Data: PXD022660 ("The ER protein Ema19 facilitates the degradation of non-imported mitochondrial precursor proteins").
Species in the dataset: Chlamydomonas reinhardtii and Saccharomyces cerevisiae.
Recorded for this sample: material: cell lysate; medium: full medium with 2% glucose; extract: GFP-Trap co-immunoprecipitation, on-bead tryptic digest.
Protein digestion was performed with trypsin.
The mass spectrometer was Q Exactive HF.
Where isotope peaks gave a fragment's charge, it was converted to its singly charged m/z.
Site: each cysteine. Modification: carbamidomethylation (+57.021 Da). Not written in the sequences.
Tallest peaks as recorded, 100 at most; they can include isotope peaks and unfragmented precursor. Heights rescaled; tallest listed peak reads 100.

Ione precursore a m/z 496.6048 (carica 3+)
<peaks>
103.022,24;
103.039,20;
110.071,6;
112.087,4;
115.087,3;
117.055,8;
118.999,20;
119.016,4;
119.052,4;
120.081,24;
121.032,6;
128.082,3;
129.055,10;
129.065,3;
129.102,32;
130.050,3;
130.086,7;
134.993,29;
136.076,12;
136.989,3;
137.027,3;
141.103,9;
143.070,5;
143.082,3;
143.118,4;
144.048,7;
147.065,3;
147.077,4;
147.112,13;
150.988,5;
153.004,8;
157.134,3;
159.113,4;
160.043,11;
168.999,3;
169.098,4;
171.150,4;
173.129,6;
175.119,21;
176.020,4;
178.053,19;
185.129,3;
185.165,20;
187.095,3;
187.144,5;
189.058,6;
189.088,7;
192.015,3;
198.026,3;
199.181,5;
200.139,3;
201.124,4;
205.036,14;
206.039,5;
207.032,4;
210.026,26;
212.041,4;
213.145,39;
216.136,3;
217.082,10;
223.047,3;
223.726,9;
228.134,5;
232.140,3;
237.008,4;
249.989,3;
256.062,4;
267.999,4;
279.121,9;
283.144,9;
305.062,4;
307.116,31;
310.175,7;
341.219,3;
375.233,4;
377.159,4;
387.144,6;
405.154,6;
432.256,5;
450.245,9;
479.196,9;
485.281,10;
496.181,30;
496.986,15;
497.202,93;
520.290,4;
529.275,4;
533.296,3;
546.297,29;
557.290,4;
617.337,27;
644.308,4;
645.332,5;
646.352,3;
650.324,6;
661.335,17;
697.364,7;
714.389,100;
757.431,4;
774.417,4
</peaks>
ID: SKMTVNIPANSVAR
Certainty: 99%
Theoretical neutral mass: 1486.7926 Da | Intensity explained: 22% | Organism: Saccharomyces cerevisiae | Precursor neutral mass: 1486.793 Da | Order not shown by the fragments: S1-K2, M3-N6, S11-A13
Fragment annotation:
- 112.087: immonium R-NH3
- 175.119: y1
- 216.136: b2
- 432.256: y4
- 529.275: b5-H2O
- 546.297: y5
- 617.337: y6
- 644.308: b6-NH3
- 661.335: b6
- 697.364: y7-NH3
- 714.389: y7
- 774.417: b7